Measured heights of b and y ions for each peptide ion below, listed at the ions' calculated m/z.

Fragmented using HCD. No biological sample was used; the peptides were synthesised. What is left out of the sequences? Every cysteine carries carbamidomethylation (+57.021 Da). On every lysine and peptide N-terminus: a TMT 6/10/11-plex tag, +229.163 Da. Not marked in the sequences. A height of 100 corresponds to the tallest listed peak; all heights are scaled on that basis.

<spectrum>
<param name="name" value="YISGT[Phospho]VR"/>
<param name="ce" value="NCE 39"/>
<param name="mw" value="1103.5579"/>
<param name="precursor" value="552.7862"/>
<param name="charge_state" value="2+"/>
<mz_array>175.119 274.187 393.234 506.318 593.350 650.371</mz_array>
<intensity_array>100 61 50 35 21 20</intensity_array>
<ann>"y1" "y2" "b1" "b2" "b3" "b4"</ann>
</spectrum>

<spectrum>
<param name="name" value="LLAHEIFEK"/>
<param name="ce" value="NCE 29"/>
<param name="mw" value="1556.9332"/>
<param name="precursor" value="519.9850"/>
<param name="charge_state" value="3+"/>
<mz_array>326.697 332.721 376.276 383.239 397.242 453.784 456.338 505.318 516.290 527.375 591.840 652.387 664.434 765.471 793.477 894.513</mz_array>
<intensity_array>3 37 12 15 100 30 2 24 3 19 4 60 8 24 5 9</intensity_array>
<ann>"y3(2+)" "b4(2+)" "y1" "y4(2+)" "b5(2+)" "b6(2+)" "b2" "y2" "y6(2+)" "b3" "b8(2+)" "y3" "b4" "y4" "b5" "y5"</ann>
</spectrum>

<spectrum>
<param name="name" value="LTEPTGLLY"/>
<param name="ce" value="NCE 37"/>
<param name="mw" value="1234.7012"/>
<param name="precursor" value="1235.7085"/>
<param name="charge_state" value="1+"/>
<mz_array>295.165 343.254 444.302 573.345 663.371 670.397 771.445 828.466 941.551 1054.635</mz_array>
<intensity_array>3 58 57 100 4 12 15 49 26 8</intensity_array>
<ann>"y2" "b1" "b2" "b3" "y6" "b4" "b5" "b6" "b7" "b8"</ann>
</spectrum>

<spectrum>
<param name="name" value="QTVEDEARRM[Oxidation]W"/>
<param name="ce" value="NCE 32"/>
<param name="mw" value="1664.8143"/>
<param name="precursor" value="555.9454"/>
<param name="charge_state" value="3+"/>
<mz_array>205.097 358.229 368.190 432.711 459.276 490.224 558.345 579.801 657.852 687.387 802.414 931.457</mz_array>
<intensity_array>6 11 28 45 35 9 30 4 9 33 100 37</intensity_array>
<ann>"y1" "b1" "y5(2+)" "y6(2+)" "b2" "y7(2+)" "b3" "b8(2+)" "b9(2+)" "b4" "b5" "b6"</ann>
</spectrum>

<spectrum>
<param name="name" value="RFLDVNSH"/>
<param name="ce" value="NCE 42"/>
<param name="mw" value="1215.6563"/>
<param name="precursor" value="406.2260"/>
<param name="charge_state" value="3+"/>
<mz_array>156.077 193.639 243.109 267.173 323.716 357.152 381.229 386.271 430.763 487.785 533.340 646.424 761.451</mz_array>
<intensity_array>68 13 9 6 6 2 100 4 5 4 2 3 15</intensity_array>
<ann>"y1" "b1(2+)" "y2" "b2(2+)" "b3(2+)" "y3" "b4(2+)" "b1" "b5(2+)" "b6(2+)" "b2" "b3" "b4"</ann>
</spectrum>

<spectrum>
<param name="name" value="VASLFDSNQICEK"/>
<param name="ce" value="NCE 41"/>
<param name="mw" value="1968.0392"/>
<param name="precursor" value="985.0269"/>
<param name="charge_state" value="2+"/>
<mz_array>329.239 376.276 400.276 487.308 505.318 600.392 665.349 747.460 778.433 862.487 906.492 949.519 1020.535 1063.562 1107.567 1191.621 1222.594 1304.705 1369.662 1569.778 1640.815</mz_array>
<intensity_array>91 54 69 100 24 43 53 16 18 45 6 8 5 13 11 10 4 2 3 1 1</intensity_array>
<ann>"b1" "y1" "b2" "b3" "y2" "b4" "y3" "b5" "y4" "b6" "y5" "b7" "y6" "b8" "y7" "b9" "y8" "b10" "y9" "y11" "y12"</ann>
</spectrum>

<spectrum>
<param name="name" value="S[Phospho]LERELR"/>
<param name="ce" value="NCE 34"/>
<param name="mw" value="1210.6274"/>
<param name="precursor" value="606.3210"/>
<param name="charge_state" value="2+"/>
<mz_array>175.119 287.177 288.203 397.169 408.240 417.246 519.265 573.347 639.295 702.389</mz_array>
<intensity_array>44 2 100 4 3 11 2 17 2 2</intensity_array>
<ann>"y1" "y4(2+)" "y2" "b1" "y6(2+)" "y3" "b6(2+)" "y4" "b3" "y5"</ann>
</spectrum>

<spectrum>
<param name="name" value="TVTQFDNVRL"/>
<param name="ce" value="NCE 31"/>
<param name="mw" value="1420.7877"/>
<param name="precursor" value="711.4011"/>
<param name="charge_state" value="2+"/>
<mz_array>288.203 331.218 387.271 430.286 501.314 531.334 616.341 645.854 659.393 763.410 806.461 891.468 921.488 992.516 1035.531 1091.584 1134.599</mz_array>
<intensity_array>5 41 5 28 100 23 6 34 38 9 17 10 98 36 35 32 10</intensity_array>
<ann>"y2" "b1" "y3" "b2" "y4" "b3" "y5" "b9(2+)" "b4" "y6" "b5" "y7" "b6" "y8" "b7" "y9" "b8"</ann>
</spectrum>

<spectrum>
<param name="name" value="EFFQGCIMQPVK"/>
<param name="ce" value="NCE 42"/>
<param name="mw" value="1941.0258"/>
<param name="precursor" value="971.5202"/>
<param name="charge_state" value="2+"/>
<mz_array>359.213 376.276 475.344 506.281 572.397 653.350 700.456 781.408 831.496 838.430 998.460 1111.544 1161.632 1242.585 1370.643</mz_array>
<intensity_array>100 90 14 63 96 45 6 36 11 22 52 17 4 10 5</intensity_array>
<ann>"b1" "y1" "y2" "b2" "y3" "b3" "y4" "b4" "y5" "b5" "b6" "b7" "y8" "b8" "b9"</ann>
</spectrum>

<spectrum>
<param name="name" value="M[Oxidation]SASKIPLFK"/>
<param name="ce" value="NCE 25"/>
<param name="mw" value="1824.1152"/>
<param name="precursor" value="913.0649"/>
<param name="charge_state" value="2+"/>
<mz_array>376.276 377.206 464.238 523.344 535.275 546.828 622.307 636.428 645.931 651.896 724.966 725.431 733.481 846.565 979.565 1092.649 1203.823 1290.855 1361.892 1449.854</mz_array>
<intensity_array>26 10 4 15 8 5 5 3 7 8 13 15 100 16 19 79 4 8 5 17</intensity_array>
<ann>"y1" "b1" "b2" "y2" "b3" "b6(2+)" "b4" "y3" "y7(2+)" "b8(2+)" "y9(2+)" "b9(2+)" "y4" "y5" "b5" "b6" "y6" "y7" "y8" "b9"</ann>
</spectrum>

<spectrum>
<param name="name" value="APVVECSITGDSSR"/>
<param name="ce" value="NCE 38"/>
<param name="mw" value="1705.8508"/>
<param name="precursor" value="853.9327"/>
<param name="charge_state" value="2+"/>
<mz_array>175.119 262.151 301.207 349.183 398.260 464.210 497.328 521.231 596.397 622.279 703.833 725.440 735.363 822.395 885.470 972.502 982.426 1085.586 1111.468 1210.537 1309.605 1358.682 1406.658 1532.746</mz_array>
<intensity_array>26 5 100 96 10 4 25 7 18 9 1 11 4 7 4 8 16 3 12 7 4 3 21 1</intensity_array>
<ann>"y1" "y2" "b1" "y3" "b2" "y4" "b3" "y5" "b4" "y6" "y13(2+)" "b5" "y7" "y8" "b6" "b7" "y9" "b8" "y10" "y11" "y12" "b11" "y13" "b13"</ann>
</spectrum>

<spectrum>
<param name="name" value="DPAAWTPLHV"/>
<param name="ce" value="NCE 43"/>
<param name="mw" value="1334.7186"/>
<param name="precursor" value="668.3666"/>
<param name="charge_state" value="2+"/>
<mz_array>255.145 345.197 368.229 442.250 465.282 513.287 566.330 584.324 770.403 871.451 968.504 1081.588</mz_array>
<intensity_array>100 78 5 8 12 42 3 95 45 37 4 6</intensity_array>
<ann>"y2" "b1" "y3" "b2" "y4" "b3" "y5" "b4" "b5" "b6" "b7" "b8"</ann>
</spectrum>

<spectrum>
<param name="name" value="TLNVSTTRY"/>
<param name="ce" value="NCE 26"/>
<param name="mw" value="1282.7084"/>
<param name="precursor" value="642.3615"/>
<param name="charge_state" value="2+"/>
<mz_array>182.081 331.218 444.302 551.825 558.345 627.310 657.413 726.378 744.445 840.421 845.493 946.541 953.505</mz_array>
<intensity_array>16 36 21 100 33 25 44 18 28 45 32 19 59</intensity_array>
<ann>"y1" "b1" "b2" "b8(2+)" "b3" "y5" "b4" "y6" "b5" "y7" "b6" "b7" "y8"</ann>
</spectrum>